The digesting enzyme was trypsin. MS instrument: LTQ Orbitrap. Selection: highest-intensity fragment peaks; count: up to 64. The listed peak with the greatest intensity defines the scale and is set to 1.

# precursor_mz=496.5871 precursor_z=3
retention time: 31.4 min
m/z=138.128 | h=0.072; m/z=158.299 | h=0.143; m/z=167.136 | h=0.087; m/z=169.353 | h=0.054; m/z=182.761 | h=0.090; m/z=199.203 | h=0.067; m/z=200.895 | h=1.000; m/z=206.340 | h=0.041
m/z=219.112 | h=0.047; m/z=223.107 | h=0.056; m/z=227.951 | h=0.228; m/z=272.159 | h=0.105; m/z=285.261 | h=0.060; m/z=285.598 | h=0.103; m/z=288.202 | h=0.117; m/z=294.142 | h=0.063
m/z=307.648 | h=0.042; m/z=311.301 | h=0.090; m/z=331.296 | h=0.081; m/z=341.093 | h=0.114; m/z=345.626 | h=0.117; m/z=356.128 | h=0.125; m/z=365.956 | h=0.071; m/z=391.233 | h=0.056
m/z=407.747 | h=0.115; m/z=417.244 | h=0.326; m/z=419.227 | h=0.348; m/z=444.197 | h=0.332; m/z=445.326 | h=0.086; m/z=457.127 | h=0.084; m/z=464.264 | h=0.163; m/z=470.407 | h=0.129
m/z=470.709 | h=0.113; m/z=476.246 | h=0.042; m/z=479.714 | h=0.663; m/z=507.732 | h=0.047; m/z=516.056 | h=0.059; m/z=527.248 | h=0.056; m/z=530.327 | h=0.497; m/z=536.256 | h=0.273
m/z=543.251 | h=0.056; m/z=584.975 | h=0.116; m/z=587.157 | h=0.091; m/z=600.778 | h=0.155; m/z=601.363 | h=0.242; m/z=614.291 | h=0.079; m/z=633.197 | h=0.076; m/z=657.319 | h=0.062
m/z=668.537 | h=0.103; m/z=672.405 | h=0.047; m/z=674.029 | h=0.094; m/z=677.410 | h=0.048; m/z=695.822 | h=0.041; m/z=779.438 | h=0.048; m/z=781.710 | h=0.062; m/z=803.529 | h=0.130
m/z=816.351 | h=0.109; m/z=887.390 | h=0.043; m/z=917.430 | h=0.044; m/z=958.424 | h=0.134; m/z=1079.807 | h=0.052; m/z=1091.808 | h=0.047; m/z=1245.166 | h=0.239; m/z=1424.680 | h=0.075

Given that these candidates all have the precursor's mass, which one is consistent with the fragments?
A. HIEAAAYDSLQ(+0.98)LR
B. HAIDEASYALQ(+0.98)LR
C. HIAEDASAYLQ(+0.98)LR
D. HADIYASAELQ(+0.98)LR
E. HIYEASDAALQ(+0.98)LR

Candidate E, HIYEASDAALQ(+0.98)LR.

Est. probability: 0.99
Peak identities:
288.202  y2+
307.648  b5++
417.244  y3+
444.197  b8++
470.709  b9-H2O++
479.714  b9++
527.248  b10-H2O++
530.327  y4+
536.256  b10++
543.251  b4+
600.778  b11++
601.363  y5+
614.291  b5+
657.319  b12++
672.405  y6+
816.351  b7+
887.390  b8+
958.424  b9+